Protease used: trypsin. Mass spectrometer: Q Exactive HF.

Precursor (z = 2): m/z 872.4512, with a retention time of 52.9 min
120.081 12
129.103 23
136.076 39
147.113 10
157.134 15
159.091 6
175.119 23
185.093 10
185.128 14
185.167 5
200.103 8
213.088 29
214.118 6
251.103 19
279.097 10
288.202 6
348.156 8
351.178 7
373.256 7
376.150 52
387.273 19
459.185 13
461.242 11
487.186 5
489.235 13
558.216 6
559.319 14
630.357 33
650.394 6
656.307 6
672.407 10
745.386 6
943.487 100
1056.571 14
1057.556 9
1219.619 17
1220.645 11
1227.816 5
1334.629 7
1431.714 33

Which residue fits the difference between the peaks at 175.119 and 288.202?
Difference 113.083, in line with leucine or isoleucine (L/I) (residue mass 113.084).

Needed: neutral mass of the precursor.
1742.888 Da, i.e. (m/z − 1.00728) × 2.

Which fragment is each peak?
175.119 is y1, 288.202 is y2, 387.273 is y3, 630.357 is y5, 745.386 is y6, 943.487 is y8, 1056.571 is y9, 1431.714 is y12, 185.128 is b2, 157.134 is a2, 185.093 is PD-CO internal, 200.103 is AQ internal, 213.088 is PD internal, 251.103 is DY-CO internal, 279.097 is DY internal, 376.150 is PDY internal, 489.235 is PDYL internal, 136.076 is Y immonium

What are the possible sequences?
* IAQPDYLPTDQDVLR	high

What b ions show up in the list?
b2.

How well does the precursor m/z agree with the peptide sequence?
Expected m/z 872.4492; deviation +2.3 ppm.

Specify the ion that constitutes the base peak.
Identity of m/z 943.487: y8 - the last 8 residues (PTDQDVLR), charge 1+.

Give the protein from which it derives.
G-protein complex alpha subunit gpaA (gpaA, B0XRA0, Aspergillus fumigatus), residues 162 to 176 (shared; other genes: 1).